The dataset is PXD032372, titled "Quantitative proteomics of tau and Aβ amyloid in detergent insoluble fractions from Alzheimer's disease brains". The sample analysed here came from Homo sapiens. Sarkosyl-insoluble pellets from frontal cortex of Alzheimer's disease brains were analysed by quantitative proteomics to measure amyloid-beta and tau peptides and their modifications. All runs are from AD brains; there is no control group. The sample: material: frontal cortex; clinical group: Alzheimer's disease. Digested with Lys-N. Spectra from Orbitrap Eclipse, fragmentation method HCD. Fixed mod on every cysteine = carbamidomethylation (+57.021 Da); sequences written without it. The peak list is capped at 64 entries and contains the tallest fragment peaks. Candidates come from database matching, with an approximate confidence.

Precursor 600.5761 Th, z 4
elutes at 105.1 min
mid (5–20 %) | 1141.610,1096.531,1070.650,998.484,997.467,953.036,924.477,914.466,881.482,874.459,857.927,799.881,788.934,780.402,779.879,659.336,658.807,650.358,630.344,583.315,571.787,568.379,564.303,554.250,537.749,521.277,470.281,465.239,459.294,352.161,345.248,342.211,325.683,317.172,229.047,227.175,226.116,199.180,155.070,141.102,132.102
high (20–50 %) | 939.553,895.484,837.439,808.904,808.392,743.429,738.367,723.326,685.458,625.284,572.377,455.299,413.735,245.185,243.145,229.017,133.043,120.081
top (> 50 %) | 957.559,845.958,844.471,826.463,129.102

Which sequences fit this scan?
KKGDEVQCEIEELGVIINKVV
Probability: 0.99
Other contenders: none close

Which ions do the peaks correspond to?
ion	m/z
b2++	129.102
immonium C(cam)	133.043
internal-NKV	342.211
y3	345.248
internal-INKV	455.299
y4	459.294
b9++	537.749
y5	572.377
b11++	658.807
y6	685.458
b12++	723.326
b13++	779.879
b14-NH3++	799.881
b14++	808.392
b15++	857.927
b16++	914.466
b20++	1141.610

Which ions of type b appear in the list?
b2, b9, b11, b12, b13, b14, b15, b16 and b20.

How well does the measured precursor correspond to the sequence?
Theoretical m/z = 600.5767, thus error = -1.0 ppm.

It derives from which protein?
Oxaloacetate tautomerase FAHD2B, mitochondrial (FAHD2B, Q6P2I3), residues 294 to 314; number of other genes with the same peptide: 1.

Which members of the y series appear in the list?
y3, y4, y5 and y6.